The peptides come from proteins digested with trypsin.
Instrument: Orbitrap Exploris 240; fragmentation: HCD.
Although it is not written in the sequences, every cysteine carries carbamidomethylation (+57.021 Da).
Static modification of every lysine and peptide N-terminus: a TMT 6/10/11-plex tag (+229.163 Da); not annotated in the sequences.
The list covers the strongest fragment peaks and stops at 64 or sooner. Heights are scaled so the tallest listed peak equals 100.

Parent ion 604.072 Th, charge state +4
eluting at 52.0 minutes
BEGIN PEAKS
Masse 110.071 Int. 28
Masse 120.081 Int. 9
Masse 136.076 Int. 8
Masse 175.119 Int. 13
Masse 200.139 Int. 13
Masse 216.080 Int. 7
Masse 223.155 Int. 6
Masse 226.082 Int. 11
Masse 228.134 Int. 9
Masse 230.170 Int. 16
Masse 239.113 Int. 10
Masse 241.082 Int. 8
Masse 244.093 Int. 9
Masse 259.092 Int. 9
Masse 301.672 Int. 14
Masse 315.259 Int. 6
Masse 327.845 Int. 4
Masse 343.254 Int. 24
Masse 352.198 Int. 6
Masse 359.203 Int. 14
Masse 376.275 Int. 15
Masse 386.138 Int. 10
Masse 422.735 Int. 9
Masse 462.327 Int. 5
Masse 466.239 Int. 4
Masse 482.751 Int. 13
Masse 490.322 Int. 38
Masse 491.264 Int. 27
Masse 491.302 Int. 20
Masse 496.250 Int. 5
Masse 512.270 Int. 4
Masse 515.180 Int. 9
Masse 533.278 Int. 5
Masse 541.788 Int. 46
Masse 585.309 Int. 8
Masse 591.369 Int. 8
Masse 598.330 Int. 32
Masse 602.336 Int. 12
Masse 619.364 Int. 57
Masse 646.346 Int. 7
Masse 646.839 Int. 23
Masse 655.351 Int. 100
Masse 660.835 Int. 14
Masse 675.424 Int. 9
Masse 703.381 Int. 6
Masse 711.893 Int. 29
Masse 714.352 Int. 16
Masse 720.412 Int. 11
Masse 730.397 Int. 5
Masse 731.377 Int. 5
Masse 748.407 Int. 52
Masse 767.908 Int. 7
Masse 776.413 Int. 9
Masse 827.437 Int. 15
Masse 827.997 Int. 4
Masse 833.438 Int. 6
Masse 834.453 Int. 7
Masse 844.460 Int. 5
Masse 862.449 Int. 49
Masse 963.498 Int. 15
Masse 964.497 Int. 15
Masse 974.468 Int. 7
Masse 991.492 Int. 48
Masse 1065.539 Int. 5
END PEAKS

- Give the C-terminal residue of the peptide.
  Arginine, written R.

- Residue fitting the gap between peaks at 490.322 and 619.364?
  The residue matching the gap of 129.042 is glutamate (E), residue mass 129.043.

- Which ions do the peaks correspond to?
  175.119 y1 +R; 359.203 y3 +PS; 602.336 y5 +SR; 301.672 y5++; 731.377 y6 +E; 844.460 y7 +I; 422.735 y7++; 491.264 y8++ +H; 327.845 y8+++; 541.788 y9++ +T; 598.330 y10++ +L; 655.351 y11++ +N; 711.893 y12++ +I; 776.413 y13++ +E; 833.438 y14++ +N; 343.254 b1 +L; 490.322 b2 +F; 619.364 b3 +E; 748.407 b4 +E; 862.449 b5 +N; 991.492 b6 +E; 585.309 y5-NH3; 714.352 y6-NH3; 827.437 y7-NH3; 964.497 y8-NH3; 482.751 y8-NH3++; 1065.539 y9-NH3; 533.278 y9-NH3++; 646.346 y11-H2O++; 646.839 y11-NH3++; 703.381 y12-NH3++; 767.908 y13-NH3++; 730.397 b4-H2O; 974.468 b6-NH3; 315.259 a1; 462.327 a2; 591.369 a3; 720.412 a4; 834.453 a5; 963.498 a6; 200.139 IN-CO internal; 226.082 EN-H2O internal; 228.134 IN internal; 239.113 TH internal; 241.082 EE-H2O internal; 244.093 EN internal; 259.092 EE internal; 352.198 LTH internal; 466.239 NLTH internal; 110.071 H immonium; 120.081 F immonium; 230.170 whole tag

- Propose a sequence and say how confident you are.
  LFEENEINLTHIESRPSR
Certainty: 99%